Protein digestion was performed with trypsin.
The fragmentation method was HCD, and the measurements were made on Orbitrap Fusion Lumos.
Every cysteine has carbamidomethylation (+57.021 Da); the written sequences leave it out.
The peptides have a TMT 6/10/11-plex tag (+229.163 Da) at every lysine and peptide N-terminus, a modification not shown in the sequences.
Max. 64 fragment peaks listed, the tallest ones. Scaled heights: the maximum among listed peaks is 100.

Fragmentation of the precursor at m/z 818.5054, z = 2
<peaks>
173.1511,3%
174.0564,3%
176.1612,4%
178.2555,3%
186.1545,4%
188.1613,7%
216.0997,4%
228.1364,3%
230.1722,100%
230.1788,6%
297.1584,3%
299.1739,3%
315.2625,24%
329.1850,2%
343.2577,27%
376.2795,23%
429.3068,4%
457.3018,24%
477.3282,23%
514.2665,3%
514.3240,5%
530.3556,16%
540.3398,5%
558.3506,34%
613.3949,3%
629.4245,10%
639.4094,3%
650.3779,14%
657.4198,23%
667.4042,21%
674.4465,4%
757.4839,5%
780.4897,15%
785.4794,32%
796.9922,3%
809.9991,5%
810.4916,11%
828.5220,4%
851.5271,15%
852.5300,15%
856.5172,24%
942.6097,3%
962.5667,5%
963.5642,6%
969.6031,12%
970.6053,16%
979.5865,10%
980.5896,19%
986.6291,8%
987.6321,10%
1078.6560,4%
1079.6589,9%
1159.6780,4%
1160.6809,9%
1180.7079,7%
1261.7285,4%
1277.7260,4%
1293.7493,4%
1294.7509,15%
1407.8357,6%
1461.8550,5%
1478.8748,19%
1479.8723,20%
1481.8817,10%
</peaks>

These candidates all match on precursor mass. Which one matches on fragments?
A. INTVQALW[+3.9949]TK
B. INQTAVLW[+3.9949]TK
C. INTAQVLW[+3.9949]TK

A fits best.

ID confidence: fairly confident, 90%
Fragment matches: 230.1722 is cleaved tag | 558.3506 is b(3) | 785.4794 is b(5) | 343.2577 is b(1) | 457.3018 is b(2) | 856.5172 is b(6) | 315.2625 is a(1) | 376.2795 is y(1) | 477.3282 is y(2) | 657.4198 is b(4) | 667.4042 is y(3) | 530.3556 is a(3) | 852.5300 is y(5) 13C | 851.5271 is y(5) | 780.4897 is y(4) | 650.3779 is y(3)-NH3 | 969.6031 is b(7) | 979.5865 is y(6) | 629.4245 is a(4) | 757.4839 is a(5) | 962.5667 is y(6)-NH3 | 540.3398 is b(3)-H2O | 1078.6560 is y(7) | 1293.7493 is y(9) | 429.3068 is a(2) | 828.5220 is a(6) | 1159.6780 is b(8) | 216.0997 is internal NT | 639.4094 is b(4)-H2O | 299.1739 is internal VQA | 228.1364 is internal VQ | 329.1850 is internal TVQ